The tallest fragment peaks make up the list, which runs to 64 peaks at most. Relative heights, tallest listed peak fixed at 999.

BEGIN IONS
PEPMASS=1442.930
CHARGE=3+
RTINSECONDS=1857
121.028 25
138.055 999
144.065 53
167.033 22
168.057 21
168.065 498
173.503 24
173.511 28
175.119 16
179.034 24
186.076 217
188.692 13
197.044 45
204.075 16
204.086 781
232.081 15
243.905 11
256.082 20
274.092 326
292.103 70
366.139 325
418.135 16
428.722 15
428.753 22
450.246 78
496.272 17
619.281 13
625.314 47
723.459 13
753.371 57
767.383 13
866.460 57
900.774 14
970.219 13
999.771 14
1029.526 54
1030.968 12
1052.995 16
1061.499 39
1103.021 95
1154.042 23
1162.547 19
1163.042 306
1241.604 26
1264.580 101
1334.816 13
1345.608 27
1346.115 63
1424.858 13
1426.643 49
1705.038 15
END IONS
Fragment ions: 138.055 is HexNAc fragment; 144.065 is HexNAc fragment; 168.065 is HexNAc-2H2O; 175.119 is y1; 186.076 is HexNAc-H2O; 204.086 is HexNAc; 274.092 is NeuAc-H2O; 292.103 is NeuAc; 366.139 is HexHexNAc; 450.246 is y3; 496.272 is b2; 625.314 is b3; 753.371 is b5; 866.460 is b6; 1029.526 is b7; 1061.499 is Y0 2+; 1163.042 is Y1 2+; 1241.604 is b9; 1264.580 is Y2 2+; 1345.608 is Y3 2+; 1346.115 is Y3 2+ isotope; 1426.643 is Y4 2+
Peptide: [TMT6plex]-EHEGAIYPDN[Glycan:HexNAc4Hex5NeuAc2]TTDFQR
Match probability: 0.90
Calculated monoisotopic mass: 4325.7690 Da
Explained intensity: 87%
Source protein: Ceruloplasmin (CP, P00450)
Location: 129-144
Species: Homo sapiens
Precursor neutral mass: 4325.768 Da

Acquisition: In terms of species, the sample is from Homo sapiens. Conditions of this sample: material: pituitary tumour tissue; clinical group: non-functioning pituitary tumour; extract: TiO2 phosphopeptide enrichment; tmt channels: non-invasive/non-recurrent (126), invasive (127, 129), recurrent (130); fraction: bRPLC fraction 10. Enzyme used for proteolysis: trypsin. Fragment spectra were generated by HCD and measured on LTQ Orbitrap.